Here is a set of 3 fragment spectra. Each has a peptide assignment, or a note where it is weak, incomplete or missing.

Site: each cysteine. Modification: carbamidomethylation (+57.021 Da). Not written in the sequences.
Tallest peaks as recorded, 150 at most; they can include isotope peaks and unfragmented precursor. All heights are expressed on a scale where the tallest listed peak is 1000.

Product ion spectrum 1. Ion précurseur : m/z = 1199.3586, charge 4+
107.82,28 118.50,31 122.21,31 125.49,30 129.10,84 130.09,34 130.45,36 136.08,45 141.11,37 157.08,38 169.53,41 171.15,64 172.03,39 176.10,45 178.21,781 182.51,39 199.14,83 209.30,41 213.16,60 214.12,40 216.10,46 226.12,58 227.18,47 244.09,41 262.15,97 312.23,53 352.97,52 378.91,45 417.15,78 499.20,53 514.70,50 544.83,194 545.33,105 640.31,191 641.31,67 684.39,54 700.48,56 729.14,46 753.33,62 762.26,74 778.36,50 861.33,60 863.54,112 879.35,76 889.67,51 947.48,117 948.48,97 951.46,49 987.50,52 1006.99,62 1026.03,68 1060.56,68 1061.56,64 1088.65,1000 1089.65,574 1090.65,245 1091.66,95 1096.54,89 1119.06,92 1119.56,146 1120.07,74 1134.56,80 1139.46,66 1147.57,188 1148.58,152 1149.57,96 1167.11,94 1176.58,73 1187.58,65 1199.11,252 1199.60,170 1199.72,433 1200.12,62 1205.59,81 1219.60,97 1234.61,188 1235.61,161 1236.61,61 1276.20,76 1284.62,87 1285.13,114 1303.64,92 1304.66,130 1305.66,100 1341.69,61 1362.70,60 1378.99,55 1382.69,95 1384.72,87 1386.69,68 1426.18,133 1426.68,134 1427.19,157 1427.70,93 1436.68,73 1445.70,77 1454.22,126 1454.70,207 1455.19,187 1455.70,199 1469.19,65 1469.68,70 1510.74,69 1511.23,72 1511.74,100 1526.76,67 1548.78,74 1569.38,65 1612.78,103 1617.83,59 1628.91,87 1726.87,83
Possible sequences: no peptide assigned

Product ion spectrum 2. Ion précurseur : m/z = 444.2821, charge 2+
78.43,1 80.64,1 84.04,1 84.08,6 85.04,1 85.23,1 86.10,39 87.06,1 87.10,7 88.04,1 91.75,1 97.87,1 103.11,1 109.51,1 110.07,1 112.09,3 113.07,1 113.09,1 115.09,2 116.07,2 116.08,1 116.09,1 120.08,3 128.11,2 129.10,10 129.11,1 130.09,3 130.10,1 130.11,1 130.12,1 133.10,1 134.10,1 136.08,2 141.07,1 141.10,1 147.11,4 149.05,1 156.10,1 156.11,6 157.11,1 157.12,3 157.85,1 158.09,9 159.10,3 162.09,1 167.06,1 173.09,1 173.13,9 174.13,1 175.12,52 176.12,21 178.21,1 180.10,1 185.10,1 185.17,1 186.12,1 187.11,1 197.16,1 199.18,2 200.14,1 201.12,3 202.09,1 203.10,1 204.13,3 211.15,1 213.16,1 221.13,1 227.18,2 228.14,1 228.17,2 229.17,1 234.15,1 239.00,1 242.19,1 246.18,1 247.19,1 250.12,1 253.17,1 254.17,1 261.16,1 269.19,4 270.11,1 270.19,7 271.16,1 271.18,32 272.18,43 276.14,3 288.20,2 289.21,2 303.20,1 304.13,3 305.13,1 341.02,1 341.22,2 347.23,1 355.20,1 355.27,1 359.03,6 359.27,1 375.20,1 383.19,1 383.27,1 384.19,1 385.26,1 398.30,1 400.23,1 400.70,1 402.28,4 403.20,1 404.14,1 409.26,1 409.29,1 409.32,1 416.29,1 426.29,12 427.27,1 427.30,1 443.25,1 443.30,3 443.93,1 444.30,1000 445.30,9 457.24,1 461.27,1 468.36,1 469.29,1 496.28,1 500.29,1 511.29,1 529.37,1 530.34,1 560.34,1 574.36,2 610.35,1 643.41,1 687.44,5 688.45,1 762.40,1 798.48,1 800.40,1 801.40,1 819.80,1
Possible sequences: {"[Acetyl]-LISSLRR picked at isotope +1": "very likely"}
Mods: acetylation on the N-terminus
Theoretical neutral mass: 885.5396 Da
Peak assignments:
86.10  imm. L/I
87.10  imm. L/I isotope
112.09  imm. R-NH3
128.11  a1
129.11  imm. R
156.10  b1
157.11  y1-H2O
158.09  y1-NH3
159.10  y1-NH3 isotope
175.12  y1
269.19  b2
426.29  y3-H2O
427.27  y3-NH3

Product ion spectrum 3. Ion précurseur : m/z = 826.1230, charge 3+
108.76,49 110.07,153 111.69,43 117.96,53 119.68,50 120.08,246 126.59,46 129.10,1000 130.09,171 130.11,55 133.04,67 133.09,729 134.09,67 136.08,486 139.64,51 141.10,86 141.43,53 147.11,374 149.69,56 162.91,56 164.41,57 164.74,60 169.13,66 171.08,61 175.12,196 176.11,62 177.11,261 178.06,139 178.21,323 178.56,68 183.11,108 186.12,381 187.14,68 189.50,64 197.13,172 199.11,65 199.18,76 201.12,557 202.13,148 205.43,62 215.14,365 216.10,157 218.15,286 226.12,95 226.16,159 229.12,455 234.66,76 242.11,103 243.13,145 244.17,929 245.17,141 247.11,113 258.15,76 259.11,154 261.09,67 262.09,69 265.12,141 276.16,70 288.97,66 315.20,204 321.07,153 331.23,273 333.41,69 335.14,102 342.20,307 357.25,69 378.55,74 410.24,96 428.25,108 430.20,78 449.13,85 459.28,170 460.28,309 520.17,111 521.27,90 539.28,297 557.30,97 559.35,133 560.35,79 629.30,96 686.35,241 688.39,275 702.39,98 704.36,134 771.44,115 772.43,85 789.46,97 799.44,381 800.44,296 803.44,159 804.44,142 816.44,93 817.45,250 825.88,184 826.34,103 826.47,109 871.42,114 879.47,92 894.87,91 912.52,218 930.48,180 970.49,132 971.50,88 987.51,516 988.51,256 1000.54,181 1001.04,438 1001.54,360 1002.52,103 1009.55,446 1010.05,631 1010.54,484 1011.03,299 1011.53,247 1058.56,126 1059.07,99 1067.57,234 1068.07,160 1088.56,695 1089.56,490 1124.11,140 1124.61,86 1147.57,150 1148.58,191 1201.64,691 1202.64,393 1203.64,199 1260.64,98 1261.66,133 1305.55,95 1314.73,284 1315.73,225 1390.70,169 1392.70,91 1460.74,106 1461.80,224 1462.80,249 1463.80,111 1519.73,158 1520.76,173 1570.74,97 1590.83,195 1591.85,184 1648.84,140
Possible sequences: no peptide assigned

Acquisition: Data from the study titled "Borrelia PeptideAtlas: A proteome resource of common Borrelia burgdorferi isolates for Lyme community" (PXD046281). The sample derives from Borreliella burgdorferi.